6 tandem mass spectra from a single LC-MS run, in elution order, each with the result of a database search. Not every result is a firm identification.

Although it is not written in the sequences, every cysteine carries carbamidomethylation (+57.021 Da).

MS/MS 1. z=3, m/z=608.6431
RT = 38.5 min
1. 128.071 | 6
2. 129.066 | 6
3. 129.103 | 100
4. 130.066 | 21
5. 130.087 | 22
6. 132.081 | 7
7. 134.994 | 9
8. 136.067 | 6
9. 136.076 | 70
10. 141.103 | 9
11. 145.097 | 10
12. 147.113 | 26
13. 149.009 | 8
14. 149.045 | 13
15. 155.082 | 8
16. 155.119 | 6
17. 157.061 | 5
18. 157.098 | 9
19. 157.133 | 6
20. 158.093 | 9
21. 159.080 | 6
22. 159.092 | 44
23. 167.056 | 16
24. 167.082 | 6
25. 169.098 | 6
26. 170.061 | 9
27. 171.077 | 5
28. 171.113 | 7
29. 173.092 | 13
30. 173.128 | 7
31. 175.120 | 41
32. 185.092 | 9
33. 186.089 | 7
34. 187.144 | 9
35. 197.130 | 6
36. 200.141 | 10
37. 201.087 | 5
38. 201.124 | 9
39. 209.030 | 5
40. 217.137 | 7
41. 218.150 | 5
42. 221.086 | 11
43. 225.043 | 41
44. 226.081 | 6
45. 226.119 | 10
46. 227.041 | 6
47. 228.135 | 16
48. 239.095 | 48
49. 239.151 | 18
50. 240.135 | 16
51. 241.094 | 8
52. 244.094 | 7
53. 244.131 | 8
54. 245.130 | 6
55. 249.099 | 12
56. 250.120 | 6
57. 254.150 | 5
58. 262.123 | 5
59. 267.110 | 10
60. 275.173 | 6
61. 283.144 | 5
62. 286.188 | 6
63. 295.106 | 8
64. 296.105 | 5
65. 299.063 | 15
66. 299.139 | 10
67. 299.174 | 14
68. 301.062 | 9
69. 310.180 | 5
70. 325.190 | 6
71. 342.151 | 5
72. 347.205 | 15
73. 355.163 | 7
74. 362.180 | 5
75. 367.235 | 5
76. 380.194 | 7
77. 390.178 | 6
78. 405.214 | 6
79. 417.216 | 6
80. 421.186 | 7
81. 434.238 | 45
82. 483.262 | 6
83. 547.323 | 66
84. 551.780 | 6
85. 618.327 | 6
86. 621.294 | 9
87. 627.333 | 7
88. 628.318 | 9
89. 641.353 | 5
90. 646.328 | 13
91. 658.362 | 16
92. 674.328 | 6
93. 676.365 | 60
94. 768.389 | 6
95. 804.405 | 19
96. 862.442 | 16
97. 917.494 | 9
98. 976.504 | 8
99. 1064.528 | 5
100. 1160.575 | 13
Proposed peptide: QKDKYPSNWELSTAR selected as M+1
How sure: firm
Competing matches: none
Peaks accounted for: imm. Y (136.076) | y5 (547.323) | y6 (676.365) | y4 (434.238) | imm. W (159.092) | y1 (175.120) | b2-H2O (239.151) | y7 (862.442) | b2-NH3 (240.135) | y3 (347.205) | b5-NH3 (646.328) | y10 (1160.575) | internal PSN (299.139) | y1-NH3 (158.093) | b3-NH3 (355.163) | b4-NH3 (483.262)

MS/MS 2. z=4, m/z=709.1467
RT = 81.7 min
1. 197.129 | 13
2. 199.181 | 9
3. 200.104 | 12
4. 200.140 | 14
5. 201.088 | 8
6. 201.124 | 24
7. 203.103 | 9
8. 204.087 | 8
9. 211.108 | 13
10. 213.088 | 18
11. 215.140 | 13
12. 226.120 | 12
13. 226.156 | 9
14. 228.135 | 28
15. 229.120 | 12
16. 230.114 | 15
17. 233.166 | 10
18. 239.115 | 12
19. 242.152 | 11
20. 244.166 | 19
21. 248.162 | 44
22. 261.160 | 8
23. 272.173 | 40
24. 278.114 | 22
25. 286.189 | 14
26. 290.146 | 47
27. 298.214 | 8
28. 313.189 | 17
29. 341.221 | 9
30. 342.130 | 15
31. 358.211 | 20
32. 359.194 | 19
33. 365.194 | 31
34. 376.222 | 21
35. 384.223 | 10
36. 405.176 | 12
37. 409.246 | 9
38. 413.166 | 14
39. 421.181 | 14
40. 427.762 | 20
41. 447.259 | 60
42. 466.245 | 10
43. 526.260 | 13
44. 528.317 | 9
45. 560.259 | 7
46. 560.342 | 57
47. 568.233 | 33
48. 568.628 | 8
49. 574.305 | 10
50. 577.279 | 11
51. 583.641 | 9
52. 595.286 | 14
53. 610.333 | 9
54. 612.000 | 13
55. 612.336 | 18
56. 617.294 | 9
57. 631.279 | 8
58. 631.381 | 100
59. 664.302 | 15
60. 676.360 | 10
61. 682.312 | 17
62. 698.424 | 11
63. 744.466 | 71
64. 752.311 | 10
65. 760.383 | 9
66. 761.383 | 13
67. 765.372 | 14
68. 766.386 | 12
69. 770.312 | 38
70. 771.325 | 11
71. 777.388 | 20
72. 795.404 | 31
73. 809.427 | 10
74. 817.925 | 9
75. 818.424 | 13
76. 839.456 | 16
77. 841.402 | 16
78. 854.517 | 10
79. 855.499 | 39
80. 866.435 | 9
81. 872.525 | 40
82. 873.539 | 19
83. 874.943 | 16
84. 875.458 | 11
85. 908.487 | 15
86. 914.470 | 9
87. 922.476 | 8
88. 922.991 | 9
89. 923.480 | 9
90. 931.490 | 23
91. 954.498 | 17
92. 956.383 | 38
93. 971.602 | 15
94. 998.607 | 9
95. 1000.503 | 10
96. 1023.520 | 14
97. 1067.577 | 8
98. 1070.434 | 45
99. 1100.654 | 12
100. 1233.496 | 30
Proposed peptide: LNHTESLLDKGKPDEALVQLALAQTK selected as M+1
How sure: firm
Competing matches: none
Peaks accounted for: y6 (631.381) | y7 (744.466) | y4 (447.259) | y5 (560.342) | y2 (248.162) | y8 (872.525) | y8-NH3 (855.499) | b7 (795.404) | b3 (365.194) | b2 (228.135) | internal SL (201.124) | b17++ (931.490) | y3 (376.222) | y8-H2O++ (427.762) | b7-H2O (777.388) | y3-H2O (358.211) | y3-NH3 (359.194) | internal PD (213.088) | b6 (682.312) | internal QLA (313.189) | b16++ (874.943) | y9 (971.602) | internal QT (230.114) | b6-H2O (664.302) | b8 (908.487) | internal PDE (342.130) | internal PDEA (413.166) | b9 (1023.520) | a2 (200.140) | b5 (595.286) | b2-NH3 (211.108) | internal LD (229.120) | b14-NH3++ (766.386) | internal HT (239.115) | internal AQ (200.104) | internal QL (242.152) | b5-H2O (577.279) | y8-H2O (854.517) | b4 (466.245) | internal ALAQ (384.223) | internal KP (226.156) | b16-NH3++ (866.435) | internal LVQ (341.221) | b16+++ (583.641) | b17-H2O++ (922.476) | internal LAL (298.214) | internal EA (201.088)

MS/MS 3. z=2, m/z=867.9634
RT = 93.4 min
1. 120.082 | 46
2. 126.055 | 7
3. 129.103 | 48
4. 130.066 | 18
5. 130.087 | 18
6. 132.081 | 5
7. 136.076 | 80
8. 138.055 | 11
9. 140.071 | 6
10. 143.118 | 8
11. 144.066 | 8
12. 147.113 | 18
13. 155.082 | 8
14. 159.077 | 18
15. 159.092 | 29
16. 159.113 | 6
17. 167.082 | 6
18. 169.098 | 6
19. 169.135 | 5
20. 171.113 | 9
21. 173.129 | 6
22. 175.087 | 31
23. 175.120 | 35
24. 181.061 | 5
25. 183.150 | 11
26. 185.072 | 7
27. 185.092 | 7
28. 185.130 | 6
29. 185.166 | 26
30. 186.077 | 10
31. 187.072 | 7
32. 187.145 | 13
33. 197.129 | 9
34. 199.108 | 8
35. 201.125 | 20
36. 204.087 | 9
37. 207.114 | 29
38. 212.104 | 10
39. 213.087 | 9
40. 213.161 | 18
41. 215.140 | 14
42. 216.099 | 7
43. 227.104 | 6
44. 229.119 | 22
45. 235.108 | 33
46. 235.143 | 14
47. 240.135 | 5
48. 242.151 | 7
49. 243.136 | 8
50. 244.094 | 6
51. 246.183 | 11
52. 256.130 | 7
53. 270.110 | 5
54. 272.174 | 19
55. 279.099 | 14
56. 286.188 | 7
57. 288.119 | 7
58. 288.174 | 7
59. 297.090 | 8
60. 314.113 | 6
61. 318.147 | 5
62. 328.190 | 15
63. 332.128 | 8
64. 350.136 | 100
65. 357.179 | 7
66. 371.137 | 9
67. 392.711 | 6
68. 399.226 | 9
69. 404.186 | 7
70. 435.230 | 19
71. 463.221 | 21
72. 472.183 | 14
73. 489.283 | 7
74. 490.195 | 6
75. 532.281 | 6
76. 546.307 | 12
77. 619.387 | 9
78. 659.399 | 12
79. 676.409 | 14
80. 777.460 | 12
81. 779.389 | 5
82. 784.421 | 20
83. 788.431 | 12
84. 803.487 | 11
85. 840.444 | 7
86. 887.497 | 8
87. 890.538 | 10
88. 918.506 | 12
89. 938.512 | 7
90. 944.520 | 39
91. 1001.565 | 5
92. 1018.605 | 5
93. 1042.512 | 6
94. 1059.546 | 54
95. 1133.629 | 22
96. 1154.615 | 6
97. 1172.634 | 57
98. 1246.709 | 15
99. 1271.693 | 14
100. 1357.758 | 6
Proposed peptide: AYDLVLN(+0.98)GVELGGGSIR selected as M+1
How sure: good
Competing matches: none
Peaks accounted for: b3 (350.136) | imm. Y (136.076) | y12 (1172.634) | y11 (1059.546) | y10 (944.520) | y1 (175.120) | b2 (235.108) | a2 (207.114) | b4 (463.221) | internal DLV (328.190) | y13 (1271.693) | y6 (546.307) | y8 (788.431) | internal GVEL (399.226) | y9 (887.497) | b3-H2O (332.128) | y5 (489.283) | internal ELGG (357.179) | y12-H2O (1154.615) | y11-NH3 (1042.512)

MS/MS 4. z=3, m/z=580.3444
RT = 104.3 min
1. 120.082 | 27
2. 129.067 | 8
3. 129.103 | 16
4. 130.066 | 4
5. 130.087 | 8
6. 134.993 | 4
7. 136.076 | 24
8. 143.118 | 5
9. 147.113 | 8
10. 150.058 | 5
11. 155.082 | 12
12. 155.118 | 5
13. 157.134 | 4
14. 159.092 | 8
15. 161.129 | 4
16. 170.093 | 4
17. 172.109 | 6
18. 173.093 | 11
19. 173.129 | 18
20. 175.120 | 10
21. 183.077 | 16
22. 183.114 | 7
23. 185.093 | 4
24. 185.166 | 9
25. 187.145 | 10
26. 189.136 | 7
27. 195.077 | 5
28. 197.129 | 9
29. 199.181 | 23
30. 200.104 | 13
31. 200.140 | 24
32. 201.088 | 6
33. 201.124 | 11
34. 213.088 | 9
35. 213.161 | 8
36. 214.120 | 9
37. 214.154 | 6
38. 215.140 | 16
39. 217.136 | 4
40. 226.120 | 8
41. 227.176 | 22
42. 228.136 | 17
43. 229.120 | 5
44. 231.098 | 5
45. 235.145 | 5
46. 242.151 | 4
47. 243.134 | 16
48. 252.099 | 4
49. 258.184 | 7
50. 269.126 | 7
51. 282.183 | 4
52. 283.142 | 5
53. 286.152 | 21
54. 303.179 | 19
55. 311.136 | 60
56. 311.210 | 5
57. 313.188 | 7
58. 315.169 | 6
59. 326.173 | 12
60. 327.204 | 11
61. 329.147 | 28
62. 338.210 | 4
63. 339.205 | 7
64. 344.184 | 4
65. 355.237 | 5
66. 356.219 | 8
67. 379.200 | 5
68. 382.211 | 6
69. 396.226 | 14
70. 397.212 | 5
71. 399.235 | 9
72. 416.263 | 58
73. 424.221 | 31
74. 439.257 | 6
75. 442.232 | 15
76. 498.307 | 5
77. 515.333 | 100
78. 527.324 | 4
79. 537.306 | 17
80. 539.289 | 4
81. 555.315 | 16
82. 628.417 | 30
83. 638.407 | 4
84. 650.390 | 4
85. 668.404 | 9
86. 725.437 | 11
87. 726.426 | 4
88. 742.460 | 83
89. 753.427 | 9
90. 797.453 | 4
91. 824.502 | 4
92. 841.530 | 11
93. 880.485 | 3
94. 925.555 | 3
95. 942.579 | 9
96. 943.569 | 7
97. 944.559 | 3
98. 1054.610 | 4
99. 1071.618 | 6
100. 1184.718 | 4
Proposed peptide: EAQILLETVNIVLNR(+14.02)
How sure: good
Competing matches: none
Peaks accounted for: y4 (515.333) | y6 (742.460) | b3-H2O (311.136) | y3 (416.263) | b4-H2O (424.221) | y5 (628.417) | b3 (329.147) | internal NI-CO (200.140) | internal IL-CO (199.181) | internal IL (227.176) | y2-NH3 (286.152) | y2 (303.179) | internal TV-CO (173.129) | internal NI (228.136) | b5-H2O (537.306) | b2-H2O (183.077) | internal LE-CO (215.140) | b5 (555.315) | internal LE (243.134) | b4 (442.232) | internal AQ (200.104) | internal LET-H2O (326.173) | internal TV (201.124) | y7 (841.530) | y6-NH3 (725.437) | a2 (173.093) | internal VNI (327.204) | y3-NH3 (399.235) | internal VN (214.120) | internal IV-CO (185.166) | internal ET-H2O (213.088) | b6 (668.404) | y8 (942.579) | internal IV (213.161) | internal LLE (356.219) | internal TV-H2O (183.114) | y1 (189.136) | internal AQI (313.188) | y9 (1071.618) | internal QI-CO (214.154) | y1-NH3 (172.109) | internal TVN (315.169) | b2 (201.088) | y4-NH3 (498.307) | internal ET (231.098) | internal QIL (355.237) | y7-NH3 (824.502) | a5 (527.324) | b6-H2O (650.390) | internal LET (344.184) | internal QI (242.151) | internal LLE-H2O (338.210) | y8-NH3 (925.555) | b8-H2O (880.485)

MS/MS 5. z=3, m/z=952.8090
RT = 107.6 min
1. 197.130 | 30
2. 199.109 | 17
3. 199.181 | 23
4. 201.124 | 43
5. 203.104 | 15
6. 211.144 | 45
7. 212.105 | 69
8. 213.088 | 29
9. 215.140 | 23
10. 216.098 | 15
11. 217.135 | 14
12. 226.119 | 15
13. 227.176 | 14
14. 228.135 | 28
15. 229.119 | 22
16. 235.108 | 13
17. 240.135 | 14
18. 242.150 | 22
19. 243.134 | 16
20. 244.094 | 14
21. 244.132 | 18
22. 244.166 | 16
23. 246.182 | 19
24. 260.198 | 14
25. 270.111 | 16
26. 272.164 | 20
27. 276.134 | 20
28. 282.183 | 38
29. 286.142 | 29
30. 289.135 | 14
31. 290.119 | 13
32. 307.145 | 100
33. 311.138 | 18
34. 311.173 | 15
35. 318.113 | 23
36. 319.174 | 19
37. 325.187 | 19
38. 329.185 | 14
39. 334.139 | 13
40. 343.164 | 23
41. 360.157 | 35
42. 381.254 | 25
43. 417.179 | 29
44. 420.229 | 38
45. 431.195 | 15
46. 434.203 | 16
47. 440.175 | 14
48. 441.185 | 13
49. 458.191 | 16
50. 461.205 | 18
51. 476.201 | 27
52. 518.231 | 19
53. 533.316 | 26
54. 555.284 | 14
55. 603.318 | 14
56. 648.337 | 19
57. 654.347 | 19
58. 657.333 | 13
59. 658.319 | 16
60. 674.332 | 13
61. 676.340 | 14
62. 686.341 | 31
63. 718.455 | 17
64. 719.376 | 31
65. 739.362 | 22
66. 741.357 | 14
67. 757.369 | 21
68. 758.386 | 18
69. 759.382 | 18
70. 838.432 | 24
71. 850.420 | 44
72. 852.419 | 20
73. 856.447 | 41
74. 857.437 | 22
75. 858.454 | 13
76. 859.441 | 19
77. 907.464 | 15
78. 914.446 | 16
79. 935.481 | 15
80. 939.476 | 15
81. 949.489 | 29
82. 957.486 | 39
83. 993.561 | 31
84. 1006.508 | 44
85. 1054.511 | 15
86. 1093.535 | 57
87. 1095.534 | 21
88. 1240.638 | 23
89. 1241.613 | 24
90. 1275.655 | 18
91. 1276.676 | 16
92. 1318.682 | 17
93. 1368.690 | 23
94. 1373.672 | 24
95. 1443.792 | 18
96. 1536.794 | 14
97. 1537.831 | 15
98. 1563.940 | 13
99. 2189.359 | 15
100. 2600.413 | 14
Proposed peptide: TTTGDPIAVTPFDGLGAFSGVMADIICK selected as M+2
How sure: firm
Competing matches: none
Peaks accounted for: y2 (307.145) | y10 (1093.535) | y7 (850.420) | y9 (1006.508) | b9 (856.447) | b10 (957.486) | y3 (420.229) | internal PIA (282.183) | internal PFD (360.157) | b7 (686.341) | y6 (719.376) | y8 (949.489) | b3-H2O (286.142) | internal PFDG (417.179) | internal GLG (228.135) | b5 (476.201) | y4 (533.316) | internal PIAV (381.254) | b14 (1373.672) | b9-H2O (838.432) | b4-H2O (343.164) | internal MAD (318.113) | y13 (1368.690) | b8-H2O (739.362) | internal LGA (242.150) | b8 (757.369) | internal AVT (272.164) | internal GAF (276.134) | y5 (648.337) | internal SGV (244.132) | internal TPFD (461.205) | internal GDP (270.111) | b5-H2O (458.191) | b2 (203.104) | internal MADI (431.195) | internal SGV-H2O (226.119) | b10-H2O (939.476) | y2-H2O (289.135) | y2-NH3 (290.119)

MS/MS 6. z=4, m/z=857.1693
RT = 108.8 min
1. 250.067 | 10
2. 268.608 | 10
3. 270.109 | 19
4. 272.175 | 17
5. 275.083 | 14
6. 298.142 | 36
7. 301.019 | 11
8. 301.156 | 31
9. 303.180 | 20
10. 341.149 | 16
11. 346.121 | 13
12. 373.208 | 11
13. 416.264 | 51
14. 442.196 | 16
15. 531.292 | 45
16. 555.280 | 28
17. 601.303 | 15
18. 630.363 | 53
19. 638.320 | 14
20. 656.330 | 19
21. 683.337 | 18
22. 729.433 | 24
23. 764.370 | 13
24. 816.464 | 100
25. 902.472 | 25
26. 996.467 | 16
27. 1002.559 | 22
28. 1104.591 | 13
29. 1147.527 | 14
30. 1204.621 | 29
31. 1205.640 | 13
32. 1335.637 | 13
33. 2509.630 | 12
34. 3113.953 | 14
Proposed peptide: VQPEASAVTPDGAFLYVCNAESDSVSVVDIQR selected as M+2
How sure: fair
Competing matches: VQPEASAVTPDGAFLYVCN(+0.98)AESDSVSVVDIQR selected as M+1 (speculative)
Peaks accounted for (best match): y7 (816.464) | y5 (630.363) | y3 (416.264) | y4 (531.292) | internal PEA (298.142) | y11 (1204.621) | internal PEASAV (555.280) | y6 (729.433) | y9 (1002.559) | y2 (303.180) | internal PDG (270.109) | b7 (683.337) | internal PDGA (341.149) | internal PDGAFL (601.303) | internal CN (275.083) | internal CNA (346.121) | internal SVSV (373.208)

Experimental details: The study covers Candidatus Kuenenia stuttgartensis and Candidatus Brocadia sapporoensis. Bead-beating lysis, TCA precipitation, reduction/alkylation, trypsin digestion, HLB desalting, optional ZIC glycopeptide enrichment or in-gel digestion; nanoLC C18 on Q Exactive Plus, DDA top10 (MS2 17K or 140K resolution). Sample conditions: material: enrichment culture biomass. Protein digestion was performed with trypsin. Fragmentation = HCD.